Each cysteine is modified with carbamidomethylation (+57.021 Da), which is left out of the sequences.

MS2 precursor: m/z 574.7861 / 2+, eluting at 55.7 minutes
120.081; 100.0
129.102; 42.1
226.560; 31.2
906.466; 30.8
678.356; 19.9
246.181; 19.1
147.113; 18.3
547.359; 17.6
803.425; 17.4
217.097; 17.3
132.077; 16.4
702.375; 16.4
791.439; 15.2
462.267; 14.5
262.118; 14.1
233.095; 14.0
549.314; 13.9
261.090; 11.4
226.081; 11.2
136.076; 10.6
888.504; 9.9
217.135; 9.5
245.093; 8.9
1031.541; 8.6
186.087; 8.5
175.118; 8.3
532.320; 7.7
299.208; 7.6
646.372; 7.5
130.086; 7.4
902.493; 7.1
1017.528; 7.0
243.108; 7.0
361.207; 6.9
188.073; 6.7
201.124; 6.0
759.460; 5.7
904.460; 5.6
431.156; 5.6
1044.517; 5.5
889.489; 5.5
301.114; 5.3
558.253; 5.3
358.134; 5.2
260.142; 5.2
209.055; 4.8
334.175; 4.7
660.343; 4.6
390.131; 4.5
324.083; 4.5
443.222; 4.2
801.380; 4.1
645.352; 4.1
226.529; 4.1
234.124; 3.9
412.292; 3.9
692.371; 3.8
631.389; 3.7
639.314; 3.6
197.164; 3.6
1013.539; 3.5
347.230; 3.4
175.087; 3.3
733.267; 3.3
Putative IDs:
#1 NQDIEFNLR (confidence 50%)
#2 NQDIEFNIR (confidence 50%)
The sequence fits with Ile and with Leu.
Neutral mass: 1147.558 Da
Fragment matches, assuming the first: [(120.081, "immonium F"), (175.118, "y1"), (226.081, "b2-NH3"), (243.108, "b2"), (358.134, "b3"), (549.314, "y4"), (660.343, "y5-H2O"), (678.356, "y5"), (791.439, "y6"), (906.466, "y7")]
Looks chimeric with: FNADIKEVTGGNIDVK/3 at m/z 573.97, with y1 147.113, y2 246.181, b2 262.118, y3 361.207, y6 645.352, y7 702.375, y8 803.425, y9 902.493, y10 1031.541

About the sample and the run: The sample under study is from Fervidobacterium pennivorans DSM 9078. Conditions of this sample: strain: DSM 9078; genome: CP003260. The digest was prepared with trypsin. Spectra from Orbitrap Exploris 480.